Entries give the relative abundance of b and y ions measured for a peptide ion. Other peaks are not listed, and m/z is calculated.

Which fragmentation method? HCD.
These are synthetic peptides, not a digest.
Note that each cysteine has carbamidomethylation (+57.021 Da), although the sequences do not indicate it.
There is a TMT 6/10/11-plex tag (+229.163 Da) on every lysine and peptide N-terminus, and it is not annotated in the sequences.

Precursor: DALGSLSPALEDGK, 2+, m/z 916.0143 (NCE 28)
345.197 (19) <b1+>
376.276 (6) <y1+>
416.234 (16) <b2+>
433.297 (100) <y2+>
529.318 (28) <b3+>
548.324 (13) <y3+>
586.340 (12) <b4+>
673.372 (15) <b5+>
677.367 (11) <y4+>
786.456 (30) <b6+>
790.451 (7) <y5+>
873.488 (49) <b7+>
958.541 (57) <y7+>
1041.578 (6) <b9+>
1045.573 (31) <y8+>
1154.662 (4) <b10+>
1158.657 (9) <y9+>
1245.689 (8) <y10+>
1283.704 (6) <b11+>
1302.710 (18) <y11+>
1398.731 (38) <b12+>
1415.794 (7) <y12+>
1486.831 (6) <y13+>

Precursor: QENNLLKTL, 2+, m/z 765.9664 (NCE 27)
358.229 (36) <b1+>
487.271 (32) <b2+>
590.407 (27) <y3+>
601.314 (12) <b3+>
649.895 (97) <b7++>
700.419 (100) <b8++>
703.492 (20) <y4+>
715.357 (12) <b4+>
816.576 (11) <y5+>
828.441 (25) <b5+>
930.619 (9) <y6+>
941.525 (18) <b6+>
1044.661 (19) <y7+>
1173.704 (13) <y8+>

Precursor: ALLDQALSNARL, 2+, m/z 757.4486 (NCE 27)
288.203 (3) <y2+>
301.207 (27) <b1+>
414.291 (27) <b2+>
473.283 (4) <y4+>
527.375 (22) <b3+>
560.315 (10) <y5+>
642.402 (100) <b4+>
673.399 (5) <y6+>
691.901 (40) <b11++>
744.436 (9) <y7+>
770.461 (11) <b5+>
841.498 (9) <b6+>
872.495 (70) <y8+>
954.582 (12) <b7+>
987.522 (13) <y9+>
1041.614 (4) <b8+>
1100.606 (13) <y10+>
1213.690 (12) <y11+>

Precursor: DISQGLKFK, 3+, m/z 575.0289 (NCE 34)
345.197 (98) <b1+>
376.276 (47) <y1+>
440.805 (30) <y3++>
458.281 (38) <b2+>
497.347 (16) <y4++>
523.344 (61) <y2+>
525.857 (51) <y5++>
545.313 (19) <b3+>
589.887 (24) <y6++>
600.871 (65) <b7++>
633.403 (83) <y7++>
673.372 (17) <b4+>
674.405 (30) <b8++>
689.945 (100) <y8++>
730.393 (23) <b5+>
843.477 (12) <b6+>
880.602 (10) <y3+>

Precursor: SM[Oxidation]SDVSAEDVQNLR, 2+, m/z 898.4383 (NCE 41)
175.119 (52) <y1+>
288.203 (15) <y2+>
317.202 (30) <b1+>
402.246 (9) <y3+>
464.238 (3) <b2+>
530.305 (14) <y4+>
629.373 (100) <y5+>
666.297 (12) <b4+>
744.400 (18) <y6+>
765.365 (5) <b5+>
852.397 (4) <b6+>
873.442 (3) <y7+>
923.434 (2) <b7+>
944.480 (12) <y8+>
1031.512 (14) <y9+>
1130.580 (36) <y10+>
1167.504 (5) <b9+>
1245.607 (12) <y11+>
1332.639 (8) <y12+>

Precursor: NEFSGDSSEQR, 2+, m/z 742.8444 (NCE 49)
175.119 (100) <y1+>
303.178 (99) <y2+>
344.213 (72) <b1+>
432.220 (5) <y3+>
473.256 (80) <b2+>
519.252 (7) <y4+>
571.241 (2) <y10++>
606.284 (58) <y5+>
620.324 (27) <b3+>
707.356 (11) <b4+>
721.311 (2) <y6+>
764.378 (8) <b5+>
778.333 (3) <y7+>
865.365 (4) <y8+>
879.405 (28) <b6+>
966.437 (5) <b7+>
1012.433 (3) <y9+>
1053.469 (2) <b8+>
1141.476 (1) <y10+>

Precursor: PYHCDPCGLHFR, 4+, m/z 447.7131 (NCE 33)
175.119 (17) <y1+>
230.127 (34) <y3++>
286.669 (3) <y4++>
296.150 (1) <y7+++>
314.176 (14) <b3++>
315.180 (4) <y5++>
322.187 (38) <y2+>
327.223 (2) <b1+>
387.836 (1) <y9+++>
394.192 (7) <b4++>
395.195 (9) <y6++>
433.522 (4) <y10+++>
443.721 (62) <y7++>
451.705 (100) <b5++>
459.246 (49) <y3+>
490.286 (62) <b2+>
500.231 (5) <b6++>
501.235 (5) <y8++>
572.330 (5) <y4+>
580.247 (6) <b7++>
581.250 (5) <y9++>
608.758 (11) <b8++>
627.345 (11) <b3+>
629.352 (19) <y5+>
649.779 (1) <y10++>
789.382 (10) <y6+>
886.435 (11) <y7+>
902.403 (7) <b5+>